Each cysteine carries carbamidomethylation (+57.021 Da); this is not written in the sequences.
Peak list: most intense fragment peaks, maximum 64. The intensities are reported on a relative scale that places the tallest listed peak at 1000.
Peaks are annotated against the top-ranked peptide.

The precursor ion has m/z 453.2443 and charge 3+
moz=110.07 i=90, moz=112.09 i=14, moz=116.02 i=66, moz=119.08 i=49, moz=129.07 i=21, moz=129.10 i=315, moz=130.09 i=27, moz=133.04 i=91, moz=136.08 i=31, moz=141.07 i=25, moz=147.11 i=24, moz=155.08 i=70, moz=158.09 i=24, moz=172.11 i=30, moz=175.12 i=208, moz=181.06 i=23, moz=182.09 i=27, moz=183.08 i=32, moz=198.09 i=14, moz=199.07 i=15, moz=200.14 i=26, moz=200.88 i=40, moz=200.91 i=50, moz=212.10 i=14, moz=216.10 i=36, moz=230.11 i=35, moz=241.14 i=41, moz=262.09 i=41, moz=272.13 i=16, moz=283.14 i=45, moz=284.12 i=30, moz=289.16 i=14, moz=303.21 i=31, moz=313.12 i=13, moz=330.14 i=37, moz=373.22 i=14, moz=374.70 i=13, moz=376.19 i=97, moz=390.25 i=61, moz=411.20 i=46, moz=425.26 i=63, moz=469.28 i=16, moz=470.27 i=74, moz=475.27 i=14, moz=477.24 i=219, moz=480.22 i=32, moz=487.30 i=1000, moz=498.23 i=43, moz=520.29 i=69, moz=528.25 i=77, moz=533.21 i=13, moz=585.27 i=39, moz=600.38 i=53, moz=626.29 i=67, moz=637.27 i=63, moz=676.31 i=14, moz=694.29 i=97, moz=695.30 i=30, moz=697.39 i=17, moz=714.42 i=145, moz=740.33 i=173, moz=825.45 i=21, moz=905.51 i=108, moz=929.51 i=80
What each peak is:
175.12 → y1 +R
303.21 → y2 +K
390.25 → y3 +S
487.30 → y4 +P
600.38 → y5 +I
714.42 → y6 +N
929.51 → y8 +SQ
158.09 → y1-17
373.22 → y3-17
469.28 → y4-18
470.27 → y4-17
697.39 → y6-17
825.45 → y7-17
520.29 → y9-18^2+
182.09 → b2-18
183.08 → b2-17
283.14 → b3-18
284.12 → b3-17
411.20 → b4-18
498.23 → b5-18
626.29 → b6-18
740.33 → b7-18
172.11 → a2
198.09 → int. QS-18
212.10 → int. TQ-18
216.10 → int. QS
230.11 → int. TQ
330.14 → int. SQN
112.09 → imm. R-17
Suggested sequence: QATQSQNIPSKR
Confidence: confident, 99%
Close rivals: none
Modifications: none; Chemical formula: C55H96N20O20; Calculated mass: 1356.7110 Da; Precursor mass error: +0.1 ppm; Protein match: Eukaryotic translation initiation factor 4E-binding protein 1 (LOC725039, A0A7M7GYW5); Position in protein: 9-20; Species: Apis mellifera; Observed mass: 1356.711 Da

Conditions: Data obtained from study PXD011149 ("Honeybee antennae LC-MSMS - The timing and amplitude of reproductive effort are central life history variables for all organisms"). The origin of the sample is Apis mellifera. The study asks why honey bees selected for royal jelly production raise far more queens, focusing on sensory differences in nurse bees. Antennal proteomes of nurse bees from unselected Italian bees and royal jelly bees (3 colonies each) were compared by label-free quantification. Digestion: trypsin. Measured on Q Exactive.